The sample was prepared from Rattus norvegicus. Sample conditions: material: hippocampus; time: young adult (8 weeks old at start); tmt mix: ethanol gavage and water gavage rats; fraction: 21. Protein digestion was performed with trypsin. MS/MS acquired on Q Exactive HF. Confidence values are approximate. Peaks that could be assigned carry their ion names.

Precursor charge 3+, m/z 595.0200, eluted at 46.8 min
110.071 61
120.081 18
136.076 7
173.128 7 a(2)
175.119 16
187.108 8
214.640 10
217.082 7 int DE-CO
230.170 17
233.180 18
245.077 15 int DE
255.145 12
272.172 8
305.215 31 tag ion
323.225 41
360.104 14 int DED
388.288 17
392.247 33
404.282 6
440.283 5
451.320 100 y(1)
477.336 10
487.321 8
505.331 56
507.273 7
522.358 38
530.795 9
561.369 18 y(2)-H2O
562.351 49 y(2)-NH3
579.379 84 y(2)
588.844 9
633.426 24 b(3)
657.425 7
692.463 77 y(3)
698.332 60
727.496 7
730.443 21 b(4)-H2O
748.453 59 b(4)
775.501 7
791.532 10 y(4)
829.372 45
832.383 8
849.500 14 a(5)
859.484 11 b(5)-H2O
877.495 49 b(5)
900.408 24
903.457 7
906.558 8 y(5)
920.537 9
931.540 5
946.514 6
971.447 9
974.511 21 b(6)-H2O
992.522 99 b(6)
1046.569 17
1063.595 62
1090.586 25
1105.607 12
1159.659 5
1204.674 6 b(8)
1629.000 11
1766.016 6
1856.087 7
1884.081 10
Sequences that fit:
#1 SLK[TMTpro]DEDVLQK[TMTpro] - 99%
Modified residues: a TMTpro tag on K3 and a TMTpro tag on K10
Molecular formula: C66[13C]14H137N15[15N]4O25
Calculated monoisotopic mass: 1782.0384 Da
Precursor mass error: -0.1 ppm
Bond coverage: 7 of 9
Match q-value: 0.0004
Species: Rattus norvegicus
Observed mass: 1782.038 Da